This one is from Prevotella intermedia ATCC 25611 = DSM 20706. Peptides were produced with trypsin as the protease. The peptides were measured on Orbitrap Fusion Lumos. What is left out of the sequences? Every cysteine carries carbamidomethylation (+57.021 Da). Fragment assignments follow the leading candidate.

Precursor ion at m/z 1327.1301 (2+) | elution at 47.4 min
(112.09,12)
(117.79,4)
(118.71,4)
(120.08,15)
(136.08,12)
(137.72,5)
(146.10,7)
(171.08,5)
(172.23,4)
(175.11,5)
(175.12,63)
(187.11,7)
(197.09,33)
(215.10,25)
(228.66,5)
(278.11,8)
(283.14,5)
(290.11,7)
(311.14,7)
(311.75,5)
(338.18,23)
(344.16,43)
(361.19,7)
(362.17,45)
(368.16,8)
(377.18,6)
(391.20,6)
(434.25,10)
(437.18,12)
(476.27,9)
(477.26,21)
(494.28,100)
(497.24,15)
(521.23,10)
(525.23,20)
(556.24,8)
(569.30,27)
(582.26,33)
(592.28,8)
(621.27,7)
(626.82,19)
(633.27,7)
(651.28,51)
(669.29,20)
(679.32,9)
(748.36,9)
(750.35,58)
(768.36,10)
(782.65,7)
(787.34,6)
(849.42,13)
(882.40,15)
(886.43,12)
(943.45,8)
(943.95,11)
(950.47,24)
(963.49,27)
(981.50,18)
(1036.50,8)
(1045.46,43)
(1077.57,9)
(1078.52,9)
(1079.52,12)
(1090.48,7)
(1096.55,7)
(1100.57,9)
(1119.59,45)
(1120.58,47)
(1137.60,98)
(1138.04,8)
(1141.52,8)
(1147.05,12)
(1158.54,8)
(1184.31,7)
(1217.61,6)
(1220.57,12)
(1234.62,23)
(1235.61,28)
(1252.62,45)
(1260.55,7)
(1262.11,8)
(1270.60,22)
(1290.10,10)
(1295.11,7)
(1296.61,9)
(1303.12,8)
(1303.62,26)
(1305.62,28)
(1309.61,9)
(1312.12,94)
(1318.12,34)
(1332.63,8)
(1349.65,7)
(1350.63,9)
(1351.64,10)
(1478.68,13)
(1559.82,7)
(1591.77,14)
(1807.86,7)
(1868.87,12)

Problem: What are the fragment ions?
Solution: 175.12 = y1 +R | 494.28 = y3 +YR | 1137.60 = y10 | 1252.62 = y11 +D | 626.82 = y11^2+ | 748.36 = y13^2+ +QD | 886.43 = y15^2+ +YL | 943.45 = y16^2+ +N | 1036.50 = y18^2+ +SV | 1270.60 = y22^2+ | 215.10 = b2 +(+26)-ST | 362.17 = b3 +F | 525.23 = b4 +Y | 582.26 = b5 +G | 669.29 = b6 +S | 768.36 = b7 +V | 882.40 = b8 +N | 1045.46 = b9 +Y | 1158.54 = b10 +L | 476.27 = y3-18 | 477.26 = y3-17 | 592.28 = y4-17 | 679.32 = y5-17 | 849.42 = y7-17 | 950.47 = y8-17 | 1119.59 = y10-18 | 1120.58 = y10-17 | 1234.62 = y11-18 | 1235.61 = y11-17 | 1349.65 = y12-18 | 1350.63 = y12-17 | 1478.68 = y13-17 | 1591.77 = y14-17 | 1138.04 = y20-17^2+ | 197.09 = b2-18 | 344.16 = b3-18 | 651.28 = b6-18 | 750.35 = b7-18 | 1141.52 = b10-17 | 1868.87 = b17-18 | 187.11 = a2 | 497.24 = a4 | 1318.12 = precursor-18^2+ | 278.11 = int. NY | 283.14 = int. FY-28 | 311.14 = int. FY | 368.16 = int. FYG | 377.18 = int. VNY | 391.20 = int. NYL | 112.09 = immonium R-17 | 120.08 = immonium F | 136.08 = immonium Y | 943.95 = y16^2+ isotope | 1351.64 = y12-17 isotope

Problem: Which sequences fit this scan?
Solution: (+26)-STFYGSVNYLQDDGITVASDYRR - probable, 90%

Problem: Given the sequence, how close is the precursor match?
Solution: With a calculated m/z of 1327.1301, the error comes to 0.0 ppm.

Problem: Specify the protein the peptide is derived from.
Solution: SusC/RagA family protein (CTM46_02920, A0A2D3LIW4), residues 370 to 392 (shared; other genes: 3).